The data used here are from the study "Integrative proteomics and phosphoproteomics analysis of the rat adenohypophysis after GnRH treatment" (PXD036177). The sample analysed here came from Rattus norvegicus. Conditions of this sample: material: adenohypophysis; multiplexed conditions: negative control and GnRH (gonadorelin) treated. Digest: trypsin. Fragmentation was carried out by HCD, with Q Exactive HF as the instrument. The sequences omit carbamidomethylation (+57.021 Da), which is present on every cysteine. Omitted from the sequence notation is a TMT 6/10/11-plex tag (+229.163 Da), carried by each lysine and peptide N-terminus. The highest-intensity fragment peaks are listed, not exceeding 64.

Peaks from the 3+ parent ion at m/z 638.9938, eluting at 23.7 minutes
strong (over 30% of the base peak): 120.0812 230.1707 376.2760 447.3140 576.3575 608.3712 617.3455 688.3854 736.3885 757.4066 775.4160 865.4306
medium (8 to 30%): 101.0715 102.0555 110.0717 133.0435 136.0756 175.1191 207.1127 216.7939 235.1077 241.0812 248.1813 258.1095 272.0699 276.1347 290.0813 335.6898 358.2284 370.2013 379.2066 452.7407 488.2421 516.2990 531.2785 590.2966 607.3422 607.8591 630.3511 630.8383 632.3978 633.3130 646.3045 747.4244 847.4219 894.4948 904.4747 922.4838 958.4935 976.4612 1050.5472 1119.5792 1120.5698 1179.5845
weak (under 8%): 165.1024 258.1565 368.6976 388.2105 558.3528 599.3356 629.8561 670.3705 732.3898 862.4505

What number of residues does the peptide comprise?
Length: 13 residues.

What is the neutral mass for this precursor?
M = (m/z − 1.00728) × 3 = 1913.960 Da.

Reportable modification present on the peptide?
No modifications to list.

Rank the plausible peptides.
QTGTASFQECEAK
Confidence: 0.99
Alternative assignments: none close

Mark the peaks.
mz,ion
101.0715,immonium Q
102.0555,immonium E
120.0812,immonium F
133.0435,immonium C(cam)
207.1127,int. SF-CO
230.1707,tag ion
235.1077,int. SF
258.1095,int. QE
272.0699,int. EC-H2O
276.1347,int. FQ
290.0813,int. EC
358.2284,b(1)
368.6976,y(4)++
376.2760,y(1)
447.3140,y(2)
488.2421,y(6)-H2O++
516.2990,b(3)
576.3575,y(3)
599.3356,b(4)-H2O
617.3455,b(4)
633.3130,precursor-NH3+++
670.3705,b(5)-H2O
688.3854,b(5)
736.3885,y(4)
747.4244,a(6)
757.4066,b(6)-H2O
775.4160,b(6)
847.4219,y(5)-H2O
865.4306,y(5)
894.4948,a(7)
904.4747,b(7)-H2O
922.4838,b(7)
976.4612,y(6)-NH3
1050.5472,b(8)
1179.5845,b(9)

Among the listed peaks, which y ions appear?
y1, y2, y3, y4 and y5.

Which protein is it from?
Signal peptide, CUB and EGF-like domain-containing protein 1 (Scube1, F1M987), residues 758 to 770.

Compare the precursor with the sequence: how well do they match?
m/z (calc) = 638.9926; error = +1.9 ppm.